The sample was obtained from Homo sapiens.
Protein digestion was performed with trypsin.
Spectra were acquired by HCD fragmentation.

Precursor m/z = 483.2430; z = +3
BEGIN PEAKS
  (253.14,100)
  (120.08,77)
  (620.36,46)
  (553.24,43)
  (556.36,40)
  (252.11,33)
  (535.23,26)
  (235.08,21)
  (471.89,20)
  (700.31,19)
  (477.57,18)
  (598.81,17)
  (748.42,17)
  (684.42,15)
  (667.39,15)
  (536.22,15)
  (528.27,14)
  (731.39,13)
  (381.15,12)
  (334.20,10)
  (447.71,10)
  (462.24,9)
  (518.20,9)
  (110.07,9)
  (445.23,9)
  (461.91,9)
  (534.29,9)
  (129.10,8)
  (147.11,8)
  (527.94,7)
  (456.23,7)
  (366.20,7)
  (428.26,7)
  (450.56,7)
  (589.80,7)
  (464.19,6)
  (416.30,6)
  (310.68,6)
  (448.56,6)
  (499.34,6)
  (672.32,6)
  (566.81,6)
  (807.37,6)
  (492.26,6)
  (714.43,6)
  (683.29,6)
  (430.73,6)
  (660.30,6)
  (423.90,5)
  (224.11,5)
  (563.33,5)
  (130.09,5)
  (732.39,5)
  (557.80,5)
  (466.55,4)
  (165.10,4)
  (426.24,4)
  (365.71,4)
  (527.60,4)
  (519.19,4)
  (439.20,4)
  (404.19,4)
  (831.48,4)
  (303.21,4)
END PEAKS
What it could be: {"NHETAFQGM(ox)LRK": 0.99}
Modifications: oxidation on M9 | Chemical formula: C61H98N20O19S | Calculated mass: 1446.7038 Da | Precursor error: +2.3 ppm | Matched intensity: 64% | Cleavages seen: 10 of 11 | Protein: Induced myeloid leukemia cell differentiation protein Mcl-1 (MCL1, Q07820) | Location: 223-234
Fragment assignments: y1 at 147.11, y2 at 303.21, y3 at 416.30, y4 at 563.33, y5 at 620.36, y5++ at 310.68, y6 at 748.42, y9++ at 534.29, y10++ at 598.81, y11+++ at 445.23, b2 at 252.11, b3 at 381.15, b5 at 553.24, b6 at 700.31, y1-H2O at 129.10, y1-NH3 at 130.09, y4-CH4SO at 499.34, y5-CH4SO at 556.36, y6-CH4SO at 684.42, y6-NH3 at 731.39, y6-NH3++ at 366.20, y7-CH4SO at 831.48, y10-H2O++ at 589.80, b2-NH3 at 235.08, b4-H2O at 464.19, b5-H2O at 535.23, b6-NH3 at 683.29, a2 at 224.11, a6 at 672.32, precursor-CH4SO+++ at 461.91, precursor-NH3+++ at 477.57, int(AFQG) at 404.19, int(HETA) at 439.20, immonium H at 110.07, immonium F at 120.08, precursor-CH4SO+++ iso1 at 462.24